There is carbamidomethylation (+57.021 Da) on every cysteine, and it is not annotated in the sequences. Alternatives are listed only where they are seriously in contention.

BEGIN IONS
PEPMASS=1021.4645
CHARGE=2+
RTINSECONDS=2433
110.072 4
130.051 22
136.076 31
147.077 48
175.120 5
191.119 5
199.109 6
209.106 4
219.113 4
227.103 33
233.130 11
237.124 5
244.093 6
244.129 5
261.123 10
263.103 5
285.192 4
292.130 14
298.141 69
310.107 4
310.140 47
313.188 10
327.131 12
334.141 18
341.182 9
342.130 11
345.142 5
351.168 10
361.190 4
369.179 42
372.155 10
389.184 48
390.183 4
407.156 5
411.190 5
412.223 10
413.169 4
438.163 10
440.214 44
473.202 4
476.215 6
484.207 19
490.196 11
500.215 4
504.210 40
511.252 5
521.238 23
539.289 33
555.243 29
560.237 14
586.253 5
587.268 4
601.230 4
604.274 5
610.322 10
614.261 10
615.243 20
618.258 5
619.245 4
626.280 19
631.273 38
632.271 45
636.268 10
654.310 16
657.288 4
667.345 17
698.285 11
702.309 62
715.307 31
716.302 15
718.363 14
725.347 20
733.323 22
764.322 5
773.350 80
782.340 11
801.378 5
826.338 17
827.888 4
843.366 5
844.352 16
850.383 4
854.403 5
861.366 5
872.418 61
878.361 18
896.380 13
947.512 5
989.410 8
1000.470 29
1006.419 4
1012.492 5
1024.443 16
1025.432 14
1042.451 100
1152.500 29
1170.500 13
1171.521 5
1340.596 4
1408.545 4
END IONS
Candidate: AFDPEAAAVQPYQDQTYQ (99%)
Elemental formula: C91H128N22O32
Calculated monoisotopic mass: 2040.9065 Da
Error: +3.9 ppm
Share of listed intensity explained: 68%
Bond coverage: 12 of 17
Protein: Tyrosine 3-monooxygenase (TH, P07101)
Protein positions: 442-459
Taxon: Homo sapiens
Precursor neutral mass: 2040.914 Da
Residues the ladder does not order: A1-F2, P4-E5, P11-Y12, Q13-Q15
Fragment assignments:
147.077	y1
310.140	y2
411.190	y3
782.340	y6
1042.451	y8
1170.500	y9
1340.596	y11
219.113	b2
334.141	b3
560.237	b5
631.273	b6
702.309	b7
773.350	b8
872.418	b9
1000.470	b10
130.051	y1-17
292.130	y2-18
521.238	y4-18
636.268	y5-18
764.322	y6-18
1024.443	y8-18
1025.432	y8-17
1152.500	y9-18
854.403	b9-18
191.119	a2
199.109	internal PE-28
227.103	internal PE
233.130	internal PY-28
244.093	internal QD
261.123	internal PY
263.103	internal FD
298.141	internal PEA
313.188	internal AAAV
327.131	internal DQT-18
342.130	internal DPE
345.142	internal DQT
369.179	internal PEAA
372.155	internal QDQ
389.184	internal QPY
407.156	internal YQD
413.169	internal DPEA
440.214	internal PEAAA
473.202	internal QDQT
504.210	internal PYQD
632.271	internal PYQDQ
136.076	imm. Y

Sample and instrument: Taxonomy: Homo sapiens. The experiment used HCD for fragmentation.